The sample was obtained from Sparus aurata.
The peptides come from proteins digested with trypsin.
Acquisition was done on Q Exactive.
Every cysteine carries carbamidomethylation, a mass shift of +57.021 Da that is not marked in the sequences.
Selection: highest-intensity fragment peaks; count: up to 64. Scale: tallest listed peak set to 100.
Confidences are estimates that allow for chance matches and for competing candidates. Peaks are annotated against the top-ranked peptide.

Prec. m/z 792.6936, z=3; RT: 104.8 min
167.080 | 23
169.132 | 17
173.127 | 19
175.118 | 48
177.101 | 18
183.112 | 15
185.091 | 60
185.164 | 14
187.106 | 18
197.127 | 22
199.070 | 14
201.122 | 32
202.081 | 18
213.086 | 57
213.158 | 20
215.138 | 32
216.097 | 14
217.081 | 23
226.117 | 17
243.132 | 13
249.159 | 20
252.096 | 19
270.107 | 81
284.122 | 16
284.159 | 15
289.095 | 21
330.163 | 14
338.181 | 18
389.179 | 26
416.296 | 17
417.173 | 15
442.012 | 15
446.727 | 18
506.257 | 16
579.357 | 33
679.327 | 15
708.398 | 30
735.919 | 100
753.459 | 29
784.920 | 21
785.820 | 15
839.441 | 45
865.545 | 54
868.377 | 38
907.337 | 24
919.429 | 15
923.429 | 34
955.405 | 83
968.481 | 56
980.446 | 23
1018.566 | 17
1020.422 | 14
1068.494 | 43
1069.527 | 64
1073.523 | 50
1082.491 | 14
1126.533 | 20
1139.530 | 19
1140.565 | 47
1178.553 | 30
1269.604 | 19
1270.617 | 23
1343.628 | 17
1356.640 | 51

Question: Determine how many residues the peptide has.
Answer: 21 residues in total.

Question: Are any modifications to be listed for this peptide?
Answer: No modification to report.

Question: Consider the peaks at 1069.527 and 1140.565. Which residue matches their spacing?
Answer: The step is 71.038; alanine (A) has residue mass 71.037 and matches it.

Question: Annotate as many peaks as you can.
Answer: y3 +LRK at 416.296; y4 +Y at 579.357; y5 +E at 708.398; y6 +M at 839.441; y7 +E at 968.481; y8 +T at 1069.527; y9 +A at 1140.565; y10 +E at 1269.604; y11 +S at 1356.640; y16²⁺ at 923.429; y17²⁺ +N at 980.446; y19²⁺ +GF at 1082.491; b2 +DP at 213.086; b3 +G at 270.107; b4 +F at 417.173; b9 at 907.337; b10 +L at 1020.422; b3-H2O at 252.096; a2 at 185.091; a4 at 389.179; internal LSE at 330.163; y10+i at 1270.617

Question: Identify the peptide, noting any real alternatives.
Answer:
- DPGFNSSDSLSEATEMEYLRK - very strong

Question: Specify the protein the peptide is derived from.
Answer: Golgin A4 (GOLGA4, A0A671YR02), residues 1979 to 1999.

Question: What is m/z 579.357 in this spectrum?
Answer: m/z 579.357 is assigned as y4, that is, the last 4 residues (YLRK), charge 1+.

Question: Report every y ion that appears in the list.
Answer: y3, y4, y5, y6, y7, y8, y9, y10, y11, y16, y17 and y19.